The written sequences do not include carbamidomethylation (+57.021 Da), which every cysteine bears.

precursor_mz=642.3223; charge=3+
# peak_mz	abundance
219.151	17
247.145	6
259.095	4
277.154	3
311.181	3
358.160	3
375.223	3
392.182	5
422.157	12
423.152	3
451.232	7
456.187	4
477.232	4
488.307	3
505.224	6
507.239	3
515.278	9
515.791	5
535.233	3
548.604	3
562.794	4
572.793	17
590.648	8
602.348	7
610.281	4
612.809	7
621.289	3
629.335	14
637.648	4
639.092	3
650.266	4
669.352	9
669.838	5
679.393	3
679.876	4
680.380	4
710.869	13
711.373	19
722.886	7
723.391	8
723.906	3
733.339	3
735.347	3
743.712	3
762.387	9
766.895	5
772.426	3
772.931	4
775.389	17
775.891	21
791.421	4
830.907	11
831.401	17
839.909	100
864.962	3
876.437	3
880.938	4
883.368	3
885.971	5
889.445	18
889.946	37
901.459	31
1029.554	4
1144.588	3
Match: FVEEYLDKPSDNLVEK
Est. probability: 99%
Other candidates: none close
Calculated monoisotopic mass: 1923.9466 Da
Error: -0.8 ppm
Matched intensity: 72%
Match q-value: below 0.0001
Precursor neutral mass: 1923.945 Da
Residues whose order the peaks leave open: P9-D11, V14-K16
Peak labels: 839.909 y14²⁺; 889.946 y15²⁺ iso1; 901.459 y8; 775.891 y13²⁺ iso1; 711.373 y12²⁺ iso1; 889.445 y15²⁺; 831.401 y14-NH3²⁺; 219.151 a2; 572.793 y10²⁺; 775.389 y13²⁺; 629.335 y11²⁺; 710.869 y12²⁺; 422.157 int(EEY); 830.907 y14-H2O²⁺; 515.278 y9²⁺; 602.348 y5; 451.232 y8²⁺; 247.145 b2; 505.224 b4; 392.182 int(YLD); 477.232 a4; 1029.554 y9; 1144.588 y10; 488.307 y4; 358.160 int(VEE); 375.223 y3; 277.154 int(YL)

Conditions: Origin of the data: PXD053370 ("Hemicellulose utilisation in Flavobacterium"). The sample comes from Flavobacterium sp. F52. Sample details: strain: DSM2064 (UW101); material: whole cells; medium: minimal A medium with glucose. The proteins had been digested by trypsin. Mass spectrometer: Orbitrap Fusion.